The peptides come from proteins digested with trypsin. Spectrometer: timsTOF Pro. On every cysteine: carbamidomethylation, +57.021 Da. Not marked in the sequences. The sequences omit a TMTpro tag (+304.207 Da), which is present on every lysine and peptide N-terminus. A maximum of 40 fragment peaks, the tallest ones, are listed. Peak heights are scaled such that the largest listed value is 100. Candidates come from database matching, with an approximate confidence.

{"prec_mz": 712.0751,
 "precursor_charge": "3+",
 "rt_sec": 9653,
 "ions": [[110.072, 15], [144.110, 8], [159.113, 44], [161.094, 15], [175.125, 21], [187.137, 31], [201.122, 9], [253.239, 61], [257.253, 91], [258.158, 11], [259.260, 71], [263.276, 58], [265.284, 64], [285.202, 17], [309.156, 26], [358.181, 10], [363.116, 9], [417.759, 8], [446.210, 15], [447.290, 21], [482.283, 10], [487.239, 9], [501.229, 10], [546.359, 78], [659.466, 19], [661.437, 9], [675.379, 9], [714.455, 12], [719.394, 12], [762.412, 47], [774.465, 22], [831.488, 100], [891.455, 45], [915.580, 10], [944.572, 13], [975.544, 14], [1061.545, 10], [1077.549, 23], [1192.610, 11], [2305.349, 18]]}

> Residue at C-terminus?
That is arginine (R).

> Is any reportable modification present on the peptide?
No modification to report.

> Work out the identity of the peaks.
831.488 = b6 | 546.359 = b3 | 762.412 = y7 | 891.455 = y8 | 1077.549 = y10 | 774.465 = b5 | 447.290 = b2 | 944.572 = b7 | 675.379 = y6

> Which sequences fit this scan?
- AAVLDGILSVESQASTIR (near certain)

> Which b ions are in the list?
b2, b3, b5, b6 and b7.

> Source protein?
AT hook containing transcription factor 1 (Ahctf1, A0A8C2MCJ9), residues 1432 to 1449.